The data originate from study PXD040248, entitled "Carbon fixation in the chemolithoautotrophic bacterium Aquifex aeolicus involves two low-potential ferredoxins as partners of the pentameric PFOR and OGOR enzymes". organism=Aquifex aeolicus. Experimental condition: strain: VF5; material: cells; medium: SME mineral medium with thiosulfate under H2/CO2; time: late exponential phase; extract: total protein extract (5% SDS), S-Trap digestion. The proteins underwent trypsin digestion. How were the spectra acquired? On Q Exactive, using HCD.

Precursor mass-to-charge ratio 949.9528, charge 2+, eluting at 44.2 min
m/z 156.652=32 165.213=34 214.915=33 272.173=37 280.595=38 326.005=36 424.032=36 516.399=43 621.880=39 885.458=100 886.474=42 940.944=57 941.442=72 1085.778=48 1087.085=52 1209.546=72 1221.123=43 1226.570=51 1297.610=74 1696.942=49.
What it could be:
#1 TYSHLAPEDEEQARPR - very likely
Precursor mass error: -0.4 ppm; Explained intensity: 47%; Backbone bonds with an ion: 4 of 15; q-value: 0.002; Protein: Heterodisulfide reductase subunit B (hdrB, O66718); Protein positions: 182-197; Organism: Aquifex aeolicus; Order taken from the database: T1-L5, P7-D9, E10-R14, P15-R16
Assigned peaks: 272.173 (y_2); 885.458 (y_7); 940.944 (precursor-H2O²⁺); 941.442 (precursor-NH3²⁺); 1209.546 (y_10-NH3); 1226.570 (y_10); 1297.610 (y_11)